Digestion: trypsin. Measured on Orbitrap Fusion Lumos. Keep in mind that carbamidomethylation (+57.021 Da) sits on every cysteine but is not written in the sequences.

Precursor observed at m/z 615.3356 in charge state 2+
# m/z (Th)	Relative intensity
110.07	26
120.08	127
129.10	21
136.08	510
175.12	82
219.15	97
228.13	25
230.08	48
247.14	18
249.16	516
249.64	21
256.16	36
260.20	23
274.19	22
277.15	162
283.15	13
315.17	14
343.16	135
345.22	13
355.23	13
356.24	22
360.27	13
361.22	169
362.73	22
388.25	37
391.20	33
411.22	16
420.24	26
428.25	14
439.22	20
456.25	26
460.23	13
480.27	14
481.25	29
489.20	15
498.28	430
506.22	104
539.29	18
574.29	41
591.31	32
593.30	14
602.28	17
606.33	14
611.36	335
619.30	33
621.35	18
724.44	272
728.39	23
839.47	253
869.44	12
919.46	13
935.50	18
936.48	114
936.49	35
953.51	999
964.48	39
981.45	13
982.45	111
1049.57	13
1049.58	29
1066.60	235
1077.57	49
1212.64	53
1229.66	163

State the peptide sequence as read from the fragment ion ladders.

Given a precursor m/z of 615.3356 and a charge of 2+, the neutral mass equals 1228.657 Da.

The y-ion series, read from the C-terminus, with a start of 19.018 (water plus a proton):
y1 175.12: +156.10 = R
y2 274.19: +99.07 = V
y3 361.22: +87.03 = S
y4 498.28: +137.06 = H
y5 611.36: +113.08 = L/I
y6 724.44: +113.08 = L/I
y7 839.47: +115.03 = D
y8 953.51: +114.04 = N
y9 1066.60: +113.09 = L/I
Last y -> MH+ (whole peptide): 163.06 = Y

b fragments, read from the N-terminus, starting with one proton (1.007):
b2 277.15: +276.14 = possibly L/I + Y (order not shown)
b3 391.20: +114.05 = N
b4 506.22: +115.02 = D
b5 619.30: +113.08 = L/I
b7 869.44: +250.14 = possibly H + L/I (order not shown)
Step from the final b ion to the whole peptide (MH+ - H2O): 342.21 = an unread stretch

Result: YLNDLIHSVR, 1228.656 Da (calculated). The ladders do not distinguish L from I.

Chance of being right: 99%
Fragment assignments:
ion	m/z
H immonium	110.07
Y immonium	136.08
y1	175.12
internal-LN	228.13
internal-ND	230.08
a2	249.16
y2	274.19
b2	277.15
internal-LND	343.16
y3	361.22
y6++	362.73
b3	391.20
y7++	420.24
internal-LNDL	456.25
y4-H2O	480.27
y4-NH3	481.25
b4-NH3	489.20
y4	498.28
b4	506.22
a5	591.31
b5-NH3	602.28
p-H2O++	606.33
y5	611.36
b5	619.30
y6	724.44
y7	839.47
b7	869.44
y8-H2O	935.50
y8-NH3	936.49
y8	953.51
y9-NH3	1049.58
y9	1066.60
p	1229.66